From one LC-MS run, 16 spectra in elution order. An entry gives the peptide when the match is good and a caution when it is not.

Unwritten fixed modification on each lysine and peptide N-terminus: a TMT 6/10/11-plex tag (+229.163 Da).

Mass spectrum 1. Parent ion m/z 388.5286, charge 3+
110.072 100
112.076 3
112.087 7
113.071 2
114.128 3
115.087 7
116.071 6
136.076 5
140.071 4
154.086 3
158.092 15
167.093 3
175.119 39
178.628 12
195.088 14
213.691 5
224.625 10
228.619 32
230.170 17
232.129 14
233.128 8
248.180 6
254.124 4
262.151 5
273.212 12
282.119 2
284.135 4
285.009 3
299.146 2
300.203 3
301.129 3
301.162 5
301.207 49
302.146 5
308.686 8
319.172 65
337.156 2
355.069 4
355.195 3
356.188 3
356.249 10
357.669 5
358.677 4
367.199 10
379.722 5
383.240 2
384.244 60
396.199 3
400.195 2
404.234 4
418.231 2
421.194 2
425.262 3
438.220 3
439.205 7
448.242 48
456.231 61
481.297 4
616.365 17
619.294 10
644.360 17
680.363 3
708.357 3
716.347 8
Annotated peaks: {"imm H": 110.072, "y3": 319.172, "y4": 456.231, "b2-64": 384.244, "b1": 301.207, "b2": 448.242, "y1": 175.119, "y4(2+)": 228.619, "cleaved tag": 230.170, "b4-64": 644.360, "y1-17": 158.092, "internal-HG": 195.088, "a1": 273.212, "y5": 619.294, "precursor-64(3+)": 367.199, "y6": 716.347, "y4-17": 439.205, "imm R-17": 112.087, "imm Y": 136.076, "y3-17": 302.146, "y3-18": 301.162, "y2": 262.151, "y6(2+)": 358.677, "b3-64": 481.297, "y4-18": 438.220, "internal-HG-28": 167.093, "a4": 680.363, "internal-YH": 301.129, "b4": 708.357, "internal-HGS": 282.119}
Best hit: AM[Oxidation]PYHGSR [firm, 99%]
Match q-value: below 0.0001 | Taxon: Equus caballus

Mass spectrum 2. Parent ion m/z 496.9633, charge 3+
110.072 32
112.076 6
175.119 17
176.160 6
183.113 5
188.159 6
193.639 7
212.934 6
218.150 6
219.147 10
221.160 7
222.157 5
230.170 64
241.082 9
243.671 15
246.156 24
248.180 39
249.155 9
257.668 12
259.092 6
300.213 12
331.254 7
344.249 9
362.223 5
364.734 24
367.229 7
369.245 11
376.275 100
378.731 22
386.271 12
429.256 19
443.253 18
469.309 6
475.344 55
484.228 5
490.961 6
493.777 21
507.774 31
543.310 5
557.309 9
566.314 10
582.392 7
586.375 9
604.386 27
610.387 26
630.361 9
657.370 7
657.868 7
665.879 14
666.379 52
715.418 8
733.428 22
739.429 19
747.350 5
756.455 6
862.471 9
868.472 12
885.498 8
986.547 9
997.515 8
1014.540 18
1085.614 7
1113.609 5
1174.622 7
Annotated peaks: {"y1": 376.275, "cleaved tag": 230.170, "y2": 475.344, "b6(2+)": 507.774, "y3": 604.386, "b3-17": 610.387, "y4": 733.428, "b4(2+)": 378.731, "b4-17": 739.429, "b5(2+)": 443.253, "b6": 1014.540, "b1": 386.271, "b5-17": 868.472, "b2(2+)": 257.668, "internal-EE-18": 241.082, "b7(2+)": 557.309, "y3-18": 586.375, "a6": 986.547, "b2-17(2+)": 249.155, "y5": 862.471, "b6-17": 997.515, "y4-18": 715.418, "b5": 885.498, "b1(2+)": 193.639, "a7": 1085.614, "b4": 756.455, "internal-EE": 259.092, "precursor-18(3+)": 490.961, "b7": 1113.609, "y7-18(2+)": 543.310}
Best hit: RQLEEEVK [firm, 99%]
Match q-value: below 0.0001 | Taxon: Equus caballus

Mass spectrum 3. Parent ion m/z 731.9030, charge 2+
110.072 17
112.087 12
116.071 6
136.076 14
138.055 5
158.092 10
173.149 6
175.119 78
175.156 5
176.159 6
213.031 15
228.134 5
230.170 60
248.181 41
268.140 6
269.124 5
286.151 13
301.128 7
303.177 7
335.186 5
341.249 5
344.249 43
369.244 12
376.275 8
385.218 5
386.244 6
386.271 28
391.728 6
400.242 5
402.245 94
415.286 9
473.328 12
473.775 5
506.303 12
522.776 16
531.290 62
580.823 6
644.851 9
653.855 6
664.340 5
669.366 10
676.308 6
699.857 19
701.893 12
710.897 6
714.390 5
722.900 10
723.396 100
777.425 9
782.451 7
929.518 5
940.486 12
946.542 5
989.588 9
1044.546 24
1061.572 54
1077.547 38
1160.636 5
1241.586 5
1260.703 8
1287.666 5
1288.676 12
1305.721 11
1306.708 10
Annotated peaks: {"precursor-17(2+)": 723.396, "y3": 402.245, "y1": 175.119, "b6(2+)": 531.290, "cleaved tag": 230.170, "b6": 1061.572, "y8": 1077.547, "b1": 386.271, "b6-17": 1044.546, "imm H": 110.072, "b6-17(2+)": 522.776, "imm Y": 136.076, "y2-17": 286.151, "imm R-17": 112.087, "b2-17": 506.303, "y7": 940.486, "b3-17": 669.366, "y1-17": 158.092, "precursor-18(2+)": 722.900, "y6": 777.425, "b8(2+)": 644.851, "b4-17": 782.451, "y2": 303.177, "internal-HY": 301.128, "b7(2+)": 580.823, "b4-17(2+)": 391.728, "b4(2+)": 400.242, "y5": 664.340, "b7": 1160.636, "y3-17": 385.218, "internal-VQ": 228.134, "b5-17": 929.518, "b5(2+)": 473.775, "b5": 946.542}
Best hit: RHYLFDVQR [firm, 99%]
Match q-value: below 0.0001

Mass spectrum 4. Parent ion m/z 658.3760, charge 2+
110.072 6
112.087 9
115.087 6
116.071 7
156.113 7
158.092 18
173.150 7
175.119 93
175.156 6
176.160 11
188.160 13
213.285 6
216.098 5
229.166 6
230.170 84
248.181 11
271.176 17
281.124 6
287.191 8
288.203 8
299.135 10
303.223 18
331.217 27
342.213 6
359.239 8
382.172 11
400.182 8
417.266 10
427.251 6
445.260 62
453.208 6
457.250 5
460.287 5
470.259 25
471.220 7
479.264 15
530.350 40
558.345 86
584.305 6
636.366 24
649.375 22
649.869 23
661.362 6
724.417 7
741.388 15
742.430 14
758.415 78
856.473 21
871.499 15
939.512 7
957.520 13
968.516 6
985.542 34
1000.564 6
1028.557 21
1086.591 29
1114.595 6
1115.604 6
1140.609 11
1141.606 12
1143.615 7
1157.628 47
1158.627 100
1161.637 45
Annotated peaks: {"y1": 175.119, "b3": 558.345, "cleaved tag": 230.170, "y7": 758.415, "b2": 445.260, "a3": 530.350, "y9": 985.542, "b1": 331.217, "precursor-17(2+)": 649.869, "precursor-18(2+)": 649.375, "b6": 856.473, "b8": 1028.557, "a1": 303.223, "y1-17": 158.092, "y2-17": 271.176, "y8": 871.499, "y7-17": 741.388, "b5": 742.430, "b7": 957.520, "internal-PSN": 299.135, "a2": 417.266, "imm R-17": 112.087, "y3": 359.239, "y2": 288.203, "internal-PSNT": 400.182, "internal-PSNTA": 471.220, "b7-18": 939.512, "b5-18": 724.417, "y9-17": 968.516, "internal-PSN-18": 281.124, "b2-18": 427.251, "internal-PSNTAL": 584.305, "a8": 1000.564, "y6": 661.362, "y3-17": 342.213, "internal-NT": 216.098, "y4": 460.287}
Best hit: TNLPSNTALR [firm, 99%]
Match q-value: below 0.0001

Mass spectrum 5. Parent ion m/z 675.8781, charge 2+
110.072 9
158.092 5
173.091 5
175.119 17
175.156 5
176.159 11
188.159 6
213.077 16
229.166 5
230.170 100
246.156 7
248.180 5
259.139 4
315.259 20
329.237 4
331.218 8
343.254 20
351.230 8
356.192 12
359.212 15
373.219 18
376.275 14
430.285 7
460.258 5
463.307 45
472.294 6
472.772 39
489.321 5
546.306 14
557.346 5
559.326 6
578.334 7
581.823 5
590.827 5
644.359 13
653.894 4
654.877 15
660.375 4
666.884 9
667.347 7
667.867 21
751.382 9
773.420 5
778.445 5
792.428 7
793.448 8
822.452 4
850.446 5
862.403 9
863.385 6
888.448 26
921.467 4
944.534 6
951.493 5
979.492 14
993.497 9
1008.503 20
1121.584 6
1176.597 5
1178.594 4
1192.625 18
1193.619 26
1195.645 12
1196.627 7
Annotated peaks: {"cleaved tag": 230.170, "y2": 463.307, "a1": 315.259, "b1": 343.254, "y1": 376.275, "precursor-18(2+)": 666.884, "b2": 430.285, "a3": 489.321}
Best hit: ISSADGQSK [tentative, 55%] or LSASVSFPASR [speculative, 15%] or another sequence or form [speculative, 30%]
The evidence is split between these peptides.

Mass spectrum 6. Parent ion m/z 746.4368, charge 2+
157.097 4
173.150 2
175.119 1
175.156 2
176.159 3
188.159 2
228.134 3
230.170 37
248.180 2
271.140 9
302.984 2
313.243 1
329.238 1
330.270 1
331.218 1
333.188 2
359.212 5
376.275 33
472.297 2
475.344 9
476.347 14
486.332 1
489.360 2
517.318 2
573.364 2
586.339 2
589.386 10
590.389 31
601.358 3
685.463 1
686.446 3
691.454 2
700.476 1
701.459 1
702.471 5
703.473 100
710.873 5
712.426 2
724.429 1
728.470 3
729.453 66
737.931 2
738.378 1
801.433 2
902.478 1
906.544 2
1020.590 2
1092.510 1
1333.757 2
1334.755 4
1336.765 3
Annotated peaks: {"cleaved tag": 230.170, "y1": 376.275, "b1": 359.212, "b2": 472.297, "precursor-17(2+)": 737.931, "y4": 691.454, "b3": 586.339, "y6": 906.544, "y2": 489.360, "b5": 801.433, "y7": 1020.590, "b6": 902.478, "a1": 331.218}
Best hit: ELNSQTTLK [good, 90%]
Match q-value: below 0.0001 | Taxon: Equus caballus

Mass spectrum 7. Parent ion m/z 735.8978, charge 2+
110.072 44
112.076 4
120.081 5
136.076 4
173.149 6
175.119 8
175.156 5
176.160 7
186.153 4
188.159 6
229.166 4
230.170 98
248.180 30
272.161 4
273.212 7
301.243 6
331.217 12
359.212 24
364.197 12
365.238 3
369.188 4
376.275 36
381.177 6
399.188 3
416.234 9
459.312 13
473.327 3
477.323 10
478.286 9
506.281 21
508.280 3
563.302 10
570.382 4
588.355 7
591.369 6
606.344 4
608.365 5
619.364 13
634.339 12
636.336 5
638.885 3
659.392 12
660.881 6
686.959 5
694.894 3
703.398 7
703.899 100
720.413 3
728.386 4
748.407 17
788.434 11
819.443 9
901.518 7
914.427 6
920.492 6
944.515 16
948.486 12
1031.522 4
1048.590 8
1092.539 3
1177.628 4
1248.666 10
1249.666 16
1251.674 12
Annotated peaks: {"precursor-64(2+)": 703.899, "cleaved tag": 230.170, "y1": 376.275, "b1": 359.212, "b2": 506.281, "b4": 748.407, "b3": 619.364, "y2-64": 459.312, "y4-64": 659.392, "y3-18": 634.339, "b6": 948.486, "a1": 331.217, "y5-64": 788.434, "b5": 819.443, "a2": 478.286, "y7-64": 1048.590, "y3-64": 588.355, "y6-64": 901.518, "a3": 591.369, "a6": 920.492, "imm F": 120.081, "b7-64": 1031.522, "a4": 720.413}
Best hit: EFIEAEM[Oxidation]K [firm, 99%]
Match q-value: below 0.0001 | Taxon: Equus caballus

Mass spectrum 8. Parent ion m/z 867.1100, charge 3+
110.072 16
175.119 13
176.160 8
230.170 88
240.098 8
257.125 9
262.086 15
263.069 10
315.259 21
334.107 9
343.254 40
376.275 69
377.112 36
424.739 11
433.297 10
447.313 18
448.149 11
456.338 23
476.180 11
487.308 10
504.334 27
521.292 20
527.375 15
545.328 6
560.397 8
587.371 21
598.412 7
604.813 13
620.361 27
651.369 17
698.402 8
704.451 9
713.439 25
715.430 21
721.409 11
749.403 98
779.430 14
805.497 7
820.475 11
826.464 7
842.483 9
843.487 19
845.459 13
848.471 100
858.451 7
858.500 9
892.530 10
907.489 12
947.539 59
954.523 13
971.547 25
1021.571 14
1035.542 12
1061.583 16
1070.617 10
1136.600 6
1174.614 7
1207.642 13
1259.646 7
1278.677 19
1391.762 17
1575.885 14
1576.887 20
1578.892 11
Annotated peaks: none made
Best hit: no reliable match

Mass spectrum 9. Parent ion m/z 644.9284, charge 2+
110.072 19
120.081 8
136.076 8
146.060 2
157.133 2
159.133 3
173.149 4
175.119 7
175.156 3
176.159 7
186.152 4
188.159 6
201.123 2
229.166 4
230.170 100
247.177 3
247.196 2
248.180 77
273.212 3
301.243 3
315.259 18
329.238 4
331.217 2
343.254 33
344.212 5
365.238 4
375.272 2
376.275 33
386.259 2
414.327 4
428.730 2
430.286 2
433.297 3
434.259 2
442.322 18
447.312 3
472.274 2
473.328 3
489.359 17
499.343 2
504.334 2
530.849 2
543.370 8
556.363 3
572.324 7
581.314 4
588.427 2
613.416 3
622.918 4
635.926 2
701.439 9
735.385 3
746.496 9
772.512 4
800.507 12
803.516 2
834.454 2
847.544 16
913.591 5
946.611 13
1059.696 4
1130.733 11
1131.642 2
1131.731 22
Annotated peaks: {"cleaved tag": 230.170, "y1": 376.275, "b1": 343.254, "a1": 315.259, "b2": 442.322, "y2": 489.359, "y6": 847.544, "y7": 946.611, "b6": 800.507, "y5": 746.496, "b5": 701.439, "b3": 543.370, "b7": 913.591, "a2": 414.327, "a6": 772.512, "y5-17(2+)": 365.238, "y3": 588.427, "precursor-18(2+)": 635.926}
Best hit: LVTTGVLK [fair, 80%] or another sequence or form [speculative, 20%]

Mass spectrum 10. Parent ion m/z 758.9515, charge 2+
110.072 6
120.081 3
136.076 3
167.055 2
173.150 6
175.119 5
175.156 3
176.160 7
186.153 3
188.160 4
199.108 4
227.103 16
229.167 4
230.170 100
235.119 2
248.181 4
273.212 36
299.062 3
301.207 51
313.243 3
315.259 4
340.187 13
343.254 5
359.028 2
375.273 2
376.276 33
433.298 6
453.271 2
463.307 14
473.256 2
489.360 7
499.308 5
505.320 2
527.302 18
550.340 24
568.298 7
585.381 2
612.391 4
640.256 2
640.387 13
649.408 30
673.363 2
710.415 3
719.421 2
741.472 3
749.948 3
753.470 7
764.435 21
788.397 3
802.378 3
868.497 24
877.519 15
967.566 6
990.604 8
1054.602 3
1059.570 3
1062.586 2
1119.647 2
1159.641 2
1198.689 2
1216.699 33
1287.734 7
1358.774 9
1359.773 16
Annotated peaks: {"cleaved tag": 230.170, "b1": 301.207, "a1": 273.212, "y9": 1216.699, "y1": 376.276, "y4": 649.408, "y3": 550.340, "b6": 868.497, "y5": 764.435, "b3": 527.302, "internal-PE": 227.103, "y6": 877.519, "y2": 463.307, "b4": 640.387, "internal-PEI": 340.187, "y7": 990.604, "b5": 753.470, "internal-PEIID": 568.298, "b7": 967.566, "a3": 499.308, "a4": 612.391, "internal-PE-28": 199.108, "precursor-18(2+)": 749.948, "b8": 1054.602, "y8": 1119.647, "internal-PEII": 453.271, "y9-18": 1198.689}
Best hit: APEIIDVSSK [firm, 99%]
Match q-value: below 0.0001 | Taxon: Equus caballus

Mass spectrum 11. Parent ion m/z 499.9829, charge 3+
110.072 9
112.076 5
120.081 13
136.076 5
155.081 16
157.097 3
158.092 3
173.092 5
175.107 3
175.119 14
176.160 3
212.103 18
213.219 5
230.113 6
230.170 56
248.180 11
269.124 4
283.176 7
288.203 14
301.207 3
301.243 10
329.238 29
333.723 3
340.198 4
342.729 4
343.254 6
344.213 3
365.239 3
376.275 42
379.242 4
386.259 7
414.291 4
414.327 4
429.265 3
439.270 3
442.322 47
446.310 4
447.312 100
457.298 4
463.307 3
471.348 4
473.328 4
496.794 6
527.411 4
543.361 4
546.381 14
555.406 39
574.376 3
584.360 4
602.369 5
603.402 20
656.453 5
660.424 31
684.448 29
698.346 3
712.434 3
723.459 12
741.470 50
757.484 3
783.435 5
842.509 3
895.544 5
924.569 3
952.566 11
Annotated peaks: none made
Best hit: unassigned

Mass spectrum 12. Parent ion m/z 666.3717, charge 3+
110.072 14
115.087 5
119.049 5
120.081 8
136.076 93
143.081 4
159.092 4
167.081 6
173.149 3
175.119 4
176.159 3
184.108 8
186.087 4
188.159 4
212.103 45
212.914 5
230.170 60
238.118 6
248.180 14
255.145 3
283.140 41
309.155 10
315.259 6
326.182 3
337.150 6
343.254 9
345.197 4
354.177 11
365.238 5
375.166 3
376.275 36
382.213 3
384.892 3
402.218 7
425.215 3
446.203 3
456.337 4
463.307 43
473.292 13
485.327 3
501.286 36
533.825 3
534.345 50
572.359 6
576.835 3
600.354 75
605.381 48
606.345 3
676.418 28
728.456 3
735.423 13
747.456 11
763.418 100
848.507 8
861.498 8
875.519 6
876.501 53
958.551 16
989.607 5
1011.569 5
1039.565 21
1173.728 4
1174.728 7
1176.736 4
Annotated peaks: {"b5": 763.418, "imm Y": 136.076, "b4": 600.354, "cleaved tag": 230.170, "b6": 876.501, "y3": 534.345, "y4": 605.381, "internal-PN": 212.103, "y2": 463.307, "internal-PNA": 283.140, "y1": 376.275, "b3": 501.286, "y5": 676.418, "b7": 1039.565, "y8": 958.551, "a5": 735.423, "a3": 473.292, "y6": 747.456, "internal-PNAA": 354.177, "a6": 848.507, "internal-PN-28": 184.108, "y7": 861.498, "b2": 402.218, "a4": 572.359, "internal-AA-28": 115.087, "a7": 1011.569, "internal-AA": 143.081, "b1": 345.197, "internal-NA": 186.087, "internal-YPN": 375.166, "internal-PNAAA": 425.215, "internal-YPNA": 446.203}
Best hit: DGVVYIYPNAAAASK [firm, 99%]
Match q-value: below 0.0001 | Taxon: Equus caballus

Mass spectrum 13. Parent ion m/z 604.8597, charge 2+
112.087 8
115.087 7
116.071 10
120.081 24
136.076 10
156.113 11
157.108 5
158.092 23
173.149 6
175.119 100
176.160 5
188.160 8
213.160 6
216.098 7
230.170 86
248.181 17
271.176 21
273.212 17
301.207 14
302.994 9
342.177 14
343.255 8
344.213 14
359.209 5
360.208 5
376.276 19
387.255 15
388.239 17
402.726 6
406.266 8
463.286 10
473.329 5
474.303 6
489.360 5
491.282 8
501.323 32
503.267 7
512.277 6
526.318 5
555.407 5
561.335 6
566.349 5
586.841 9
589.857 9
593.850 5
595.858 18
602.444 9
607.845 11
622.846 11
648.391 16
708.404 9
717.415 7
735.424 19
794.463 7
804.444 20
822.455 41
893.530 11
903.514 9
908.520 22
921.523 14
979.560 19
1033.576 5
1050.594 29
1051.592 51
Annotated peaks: {"y1": 175.119, "cleaved tag": 230.170, "b6": 822.455, "b3": 501.323, "imm F": 120.081, "y1-17": 158.092, "y8": 908.520, "y2-17": 271.176, "b6-18": 804.444, "b5": 735.424, "precursor-18(2+)": 595.858, "b2": 388.239, "a1": 273.212, "b4": 648.391, "b1": 301.207, "b7": 921.523, "a7": 893.530, "b7-18": 903.514, "y6": 708.404, "imm R-17": 112.087, "a6": 794.463, "b5-18": 717.415, "y5": 561.335, "y4": 474.303, "internal-VL": 213.160, "a3": 473.329, "y1-18": 157.108}
Best hit: ASLFSSVLR [firm, 99%]
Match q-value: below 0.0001 | Taxon: Equus caballus

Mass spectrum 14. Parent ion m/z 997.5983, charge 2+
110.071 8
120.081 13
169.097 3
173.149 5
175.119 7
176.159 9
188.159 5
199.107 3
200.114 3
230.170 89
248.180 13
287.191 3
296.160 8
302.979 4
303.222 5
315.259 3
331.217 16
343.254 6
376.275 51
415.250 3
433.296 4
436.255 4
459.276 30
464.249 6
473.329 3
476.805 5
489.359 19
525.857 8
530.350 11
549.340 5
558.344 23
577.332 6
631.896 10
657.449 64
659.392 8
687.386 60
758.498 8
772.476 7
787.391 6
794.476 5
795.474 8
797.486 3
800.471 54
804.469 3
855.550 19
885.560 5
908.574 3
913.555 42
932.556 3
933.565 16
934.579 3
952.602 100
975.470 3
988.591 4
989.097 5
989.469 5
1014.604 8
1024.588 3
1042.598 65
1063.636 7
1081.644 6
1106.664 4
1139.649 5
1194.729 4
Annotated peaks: {"y7": 952.602, "cleaved tag": 230.170, "b7": 1042.598, "y4": 657.449, "b4": 687.386, "b5": 800.471, "y1": 376.275, "b6": 913.555, "b2": 459.276, "b3": 558.344, "y2": 489.359, "y6": 855.550, "b1": 331.217, "a3": 530.350, "a4": 659.392, "internal-PPT": 296.160, "a7": 1014.604, "y5": 758.498, "y8-18": 1063.636, "a5": 772.476, "internal-PPTPAL": 577.332, "y8": 1081.644, "internal-PPTPA": 464.249, "a1": 303.222, "a6": 885.560, "precursor-18(2+) 13C": 989.097, "y7(2+)": 476.805, "b8": 1139.649, "y9": 1194.729, "precursor-18(2+)": 988.591, "internal-PT": 199.107, "b7-18": 1024.588, "internal-PA": 169.097}
Best hit: TQVELLEPPTPALK [firm, 99%]
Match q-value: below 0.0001 | Taxon: Equus caballus

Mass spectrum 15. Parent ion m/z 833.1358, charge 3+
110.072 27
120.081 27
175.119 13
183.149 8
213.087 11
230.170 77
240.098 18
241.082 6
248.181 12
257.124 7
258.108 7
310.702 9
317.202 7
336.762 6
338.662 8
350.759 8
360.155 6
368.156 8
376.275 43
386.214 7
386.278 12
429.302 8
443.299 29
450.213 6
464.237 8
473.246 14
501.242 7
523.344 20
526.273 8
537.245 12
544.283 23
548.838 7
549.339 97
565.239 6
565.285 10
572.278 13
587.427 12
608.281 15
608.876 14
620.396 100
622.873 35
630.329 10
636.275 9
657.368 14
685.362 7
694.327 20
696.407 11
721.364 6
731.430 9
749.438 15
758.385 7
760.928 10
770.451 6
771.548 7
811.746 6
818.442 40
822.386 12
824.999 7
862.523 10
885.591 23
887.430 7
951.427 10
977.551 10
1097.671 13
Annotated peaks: {"y3": 620.396, "b6(2+)": 549.339, "cleaved tag": 230.170, "y1": 376.275, "b10(2+)": 818.442, "b7(2+)": 622.873, "b4(2+)": 443.299, "imm F": 120.081, "b4": 885.591, "y2": 523.344, "y4": 749.438, "b6": 1097.671, "b1": 587.427, "b3(2+)": 386.278, "b8(2+)": 696.407, "internal-PD": 213.087, "y5": 862.523, "y6": 977.551, "b9(2+)": 760.928, "y4-18": 731.430, "y3(2+)": 310.702, "b2(2+)": 350.759, "b3": 771.548, "y10(2+)": 758.385, "internal-PDF": 360.155}
Best hit: KIANPDFFEDLEPFK [firm, 99%]
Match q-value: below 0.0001 | Taxon: Equus caballus

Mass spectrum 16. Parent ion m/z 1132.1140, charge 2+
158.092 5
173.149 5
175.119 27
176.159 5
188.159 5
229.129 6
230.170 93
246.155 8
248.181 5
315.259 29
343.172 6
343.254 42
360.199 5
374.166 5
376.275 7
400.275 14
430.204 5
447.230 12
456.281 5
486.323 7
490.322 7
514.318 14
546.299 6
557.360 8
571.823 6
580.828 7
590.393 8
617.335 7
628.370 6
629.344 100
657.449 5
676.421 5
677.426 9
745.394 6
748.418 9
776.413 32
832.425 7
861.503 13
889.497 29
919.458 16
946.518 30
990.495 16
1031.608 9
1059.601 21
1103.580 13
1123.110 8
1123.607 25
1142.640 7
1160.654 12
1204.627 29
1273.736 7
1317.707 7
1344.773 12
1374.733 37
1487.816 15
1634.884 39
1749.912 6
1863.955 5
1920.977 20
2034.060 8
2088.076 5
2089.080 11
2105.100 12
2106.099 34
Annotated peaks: {"b4": 629.344, "cleaved tag": 230.170, "b1": 343.254, "y16": 1634.884, "y14": 1374.733, "b5": 776.413, "b7": 946.518, "b6": 889.497, "y12": 1204.627, "a1": 315.259, "y1": 175.119, "precursor-17(2+)": 1123.607, "b8": 1059.601, "y19": 1920.977, "y9": 919.458, "y10": 990.495, "y15": 1487.816, "b3": 514.318, "b2": 400.275, "y11": 1103.580, "a6": 861.503, "y4": 447.230, "b11": 1344.773, "b9": 1160.654, "a5": 748.418, "a8": 1031.608, "precursor-18(2+)": 1123.110, "y2": 246.155, "y8": 832.425, "y13": 1317.707, "b9-18": 1142.640, "y6": 617.335, "b10": 1273.736, "a3": 486.323, "y17": 1749.912, "y3-17": 343.172, "y2-17": 229.129, "y7": 745.394, "y5": 546.299, "y3": 360.199, "internal-ASSQ": 374.166, "y4-17": 430.204, "y1-17": 158.092, "y18": 1863.955}
Best hit: LGNDFLGITLASSQAVSNAR [firm, 99%]
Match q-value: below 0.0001 | Taxon: Equus caballus

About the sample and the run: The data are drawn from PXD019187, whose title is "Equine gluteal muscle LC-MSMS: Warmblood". This one is from Equus caballus. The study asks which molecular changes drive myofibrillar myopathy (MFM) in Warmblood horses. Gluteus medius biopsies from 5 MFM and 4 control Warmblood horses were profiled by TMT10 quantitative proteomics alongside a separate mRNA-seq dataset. Experimental condition: strain: Warmblood; material: gluteus medius muscle; mixed groups: myofibrillar myopathy and control horses in one TMT10 set; extract: RIPA buffer protein extract, tryptic peptides. The proteins were cleaved with trypsin. Analysis was carried out on Q Exactive HF.